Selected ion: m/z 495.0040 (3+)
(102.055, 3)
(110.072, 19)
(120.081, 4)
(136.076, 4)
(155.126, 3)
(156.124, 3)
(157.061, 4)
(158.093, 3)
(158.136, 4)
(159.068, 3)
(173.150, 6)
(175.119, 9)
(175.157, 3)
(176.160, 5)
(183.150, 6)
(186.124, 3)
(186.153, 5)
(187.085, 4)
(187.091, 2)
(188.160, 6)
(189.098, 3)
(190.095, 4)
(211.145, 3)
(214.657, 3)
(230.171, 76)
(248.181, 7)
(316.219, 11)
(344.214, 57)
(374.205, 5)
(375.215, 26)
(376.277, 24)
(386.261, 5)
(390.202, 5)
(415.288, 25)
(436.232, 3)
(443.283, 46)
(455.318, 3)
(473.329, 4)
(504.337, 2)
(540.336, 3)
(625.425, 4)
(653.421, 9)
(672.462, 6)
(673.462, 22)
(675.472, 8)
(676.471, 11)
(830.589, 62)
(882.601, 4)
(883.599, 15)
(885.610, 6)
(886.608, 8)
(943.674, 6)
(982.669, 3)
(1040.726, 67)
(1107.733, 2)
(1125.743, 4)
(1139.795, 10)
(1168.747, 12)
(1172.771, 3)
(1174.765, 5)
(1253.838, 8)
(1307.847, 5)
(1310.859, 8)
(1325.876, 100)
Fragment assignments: 230.171 [cleaved tag], 316.219 [a(2)+], 344.214 [b(2)+], 376.277 [y(1)+], 625.425 [a(5)+], 653.421 [b(5)+], 830.589 [y(3)+], 1107.733 [b(7)+], 1139.795 [y(6)+]
Possible peptides:
1. [TMT6plex]-GGLPVPK[TMT6plex]K[TMT6plex]: more likely than not
Observed mass: 1481.990 Da

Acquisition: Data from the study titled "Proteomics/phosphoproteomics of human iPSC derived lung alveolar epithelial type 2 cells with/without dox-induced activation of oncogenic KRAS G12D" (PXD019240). The sample material stems from Homo sapiens. Cleaved with trypsin. The spectra were recorded on Q Exactive HF-X. Processing: isotope clusters collapsed and converted to charge 1; other peaks left as measured.